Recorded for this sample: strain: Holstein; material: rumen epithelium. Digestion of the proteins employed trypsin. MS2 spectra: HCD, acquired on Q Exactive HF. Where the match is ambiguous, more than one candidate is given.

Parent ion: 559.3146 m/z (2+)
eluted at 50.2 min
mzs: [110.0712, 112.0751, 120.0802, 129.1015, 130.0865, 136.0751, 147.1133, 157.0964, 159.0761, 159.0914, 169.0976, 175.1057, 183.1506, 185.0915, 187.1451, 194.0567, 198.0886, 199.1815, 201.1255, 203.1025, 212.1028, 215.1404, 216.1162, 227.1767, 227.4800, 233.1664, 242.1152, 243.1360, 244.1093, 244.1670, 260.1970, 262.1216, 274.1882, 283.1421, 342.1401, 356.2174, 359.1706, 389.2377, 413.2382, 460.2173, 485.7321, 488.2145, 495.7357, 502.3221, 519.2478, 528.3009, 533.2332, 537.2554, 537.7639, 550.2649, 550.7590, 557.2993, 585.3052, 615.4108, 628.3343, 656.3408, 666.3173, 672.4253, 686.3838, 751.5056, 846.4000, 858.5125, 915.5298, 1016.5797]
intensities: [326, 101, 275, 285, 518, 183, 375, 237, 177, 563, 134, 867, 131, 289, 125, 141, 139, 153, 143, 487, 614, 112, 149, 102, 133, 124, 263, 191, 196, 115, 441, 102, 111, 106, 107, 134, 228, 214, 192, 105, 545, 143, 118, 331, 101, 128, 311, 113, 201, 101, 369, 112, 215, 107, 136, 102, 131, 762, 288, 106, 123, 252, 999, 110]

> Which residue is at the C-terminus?
Lysine, written K.

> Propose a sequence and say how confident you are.
* TTGWGILEIK (99%)

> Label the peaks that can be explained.
* 129.1015 = y1-H2O
* 130.0865 = y1-NH3
* 147.1133 = y1
* 159.0761 = int TG
* 159.0914 = W immonium
* 175.1057 = a2
* 185.0915 = b2-H2O
* 199.1815 = int IL-CO
* 203.1025 = b2
* 215.1404 = int LE-CO
* 227.1767 = int IL
* 242.1152 = b3-H2O
* 243.1360 = int LE
* 244.1093 = int GW
* 260.1970 = y2
* 356.2174 = int ILE
* 389.2377 = y3
* 413.2382 = int GILE
* 502.3221 = y4
* 615.4108 = y5
* 672.4253 = y6
* 858.5125 = y7
* 915.5298 = y8
* 1016.5797 = y9